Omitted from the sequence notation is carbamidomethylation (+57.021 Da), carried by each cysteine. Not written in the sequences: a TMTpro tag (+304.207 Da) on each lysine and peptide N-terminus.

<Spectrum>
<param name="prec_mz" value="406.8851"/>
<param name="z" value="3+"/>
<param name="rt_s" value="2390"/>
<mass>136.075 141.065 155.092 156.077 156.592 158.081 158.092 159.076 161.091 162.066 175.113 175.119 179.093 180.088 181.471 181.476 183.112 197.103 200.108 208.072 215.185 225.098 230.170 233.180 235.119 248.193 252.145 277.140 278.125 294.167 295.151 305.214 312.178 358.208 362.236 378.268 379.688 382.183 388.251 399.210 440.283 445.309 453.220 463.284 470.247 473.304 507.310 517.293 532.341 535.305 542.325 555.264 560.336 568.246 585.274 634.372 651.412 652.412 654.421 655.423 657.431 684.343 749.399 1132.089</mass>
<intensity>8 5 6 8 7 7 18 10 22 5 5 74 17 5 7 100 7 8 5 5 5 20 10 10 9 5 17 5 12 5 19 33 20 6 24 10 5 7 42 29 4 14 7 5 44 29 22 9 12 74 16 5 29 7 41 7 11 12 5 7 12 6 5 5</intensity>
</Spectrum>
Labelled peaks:
175.119 → y1 +R
312.178 → y2 +H
156.592 → y2^2
399.210 → y3 +S
200.108 → y3^2
470.247 → y4 +A
585.274 → y5 +D
684.343 → y6 +V
535.305 → b2 +TE
634.372 → b3 +V
749.399 → b4 +D
158.092 → y1-NH3
294.167 → y2-H2O
295.151 → y2-NH3
382.183 → y3-NH3
453.220 → y4-NH3
568.246 → y5-NH3
517.293 → b2-H2O
378.268 → a1
507.310 → a2
141.065 → internal AS-H2O
159.076 → internal AS
197.103 → internal SH-CO
225.098 → internal SH
305.214 → tag ion
Best hit: TEVDASHR
Probability correct: 99%
Lower-ranked matches: n/a
Theoretical neutral mass: 1217.6325 Da
Intensity explained: 49%
From protein: Tetratricopeptide repeat protein 21B (Ttc21b, Q0HA38)
Residues: 608-615

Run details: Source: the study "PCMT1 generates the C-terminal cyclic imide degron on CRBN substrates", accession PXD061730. The study's record names Homo sapiens and Mus musculus. Conditions of this sample: run type: fraction series; material: hippocampus; tmt channels: wild type and Crbn knockout mice (4 each); fraction: 4. Protein cleavage by trypsin. Mass spectrometer: Orbitrap Eclipse. Fragmentation method: HCD.